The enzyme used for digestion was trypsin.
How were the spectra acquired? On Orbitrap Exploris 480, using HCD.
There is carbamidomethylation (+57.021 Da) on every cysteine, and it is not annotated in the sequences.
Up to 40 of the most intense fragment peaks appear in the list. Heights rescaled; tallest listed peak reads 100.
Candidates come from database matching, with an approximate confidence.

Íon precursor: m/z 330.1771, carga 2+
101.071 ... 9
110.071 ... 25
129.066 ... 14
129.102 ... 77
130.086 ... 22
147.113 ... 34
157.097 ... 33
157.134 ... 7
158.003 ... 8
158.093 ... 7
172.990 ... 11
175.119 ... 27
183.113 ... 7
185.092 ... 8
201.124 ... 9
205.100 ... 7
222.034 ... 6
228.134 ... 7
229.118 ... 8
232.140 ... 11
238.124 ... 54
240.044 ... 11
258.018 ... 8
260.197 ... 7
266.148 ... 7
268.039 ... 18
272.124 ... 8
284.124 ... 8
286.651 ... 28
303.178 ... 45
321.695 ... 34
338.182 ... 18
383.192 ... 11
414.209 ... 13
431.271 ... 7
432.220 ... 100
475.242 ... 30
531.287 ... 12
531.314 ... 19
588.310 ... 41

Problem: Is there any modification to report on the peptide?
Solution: No.

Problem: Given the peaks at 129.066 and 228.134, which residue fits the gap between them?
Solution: Here the gap is 99.068, a match for valine (V) with its residue mass of 99.068.

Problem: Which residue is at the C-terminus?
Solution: Arginine [R].

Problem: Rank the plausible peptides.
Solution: AGVEAGR
Reliability: 0.99

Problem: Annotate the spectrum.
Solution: y(4) at 432.22; y(3) at 303.18; y(6) at 588.31; y(1) at 175.12; b(2) at 129.07; y(4)-H2O at 414.21; y(5) at 531.29; y(2) at 232.14; a(2) at 101.07; y(1)-NH3 at 158.09; b(3) at 228.13; y(5)++ at 266.15

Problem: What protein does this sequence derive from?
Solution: DNA gyrase subunit B (gyrB, A0ABZ1U1K6, Kitasatospora purpeofusca), residues 591 to 597.

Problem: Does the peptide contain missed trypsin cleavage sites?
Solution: None.

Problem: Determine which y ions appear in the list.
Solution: y1, y2, y3, y4, y5 and y6.

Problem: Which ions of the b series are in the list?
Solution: b2 and b3.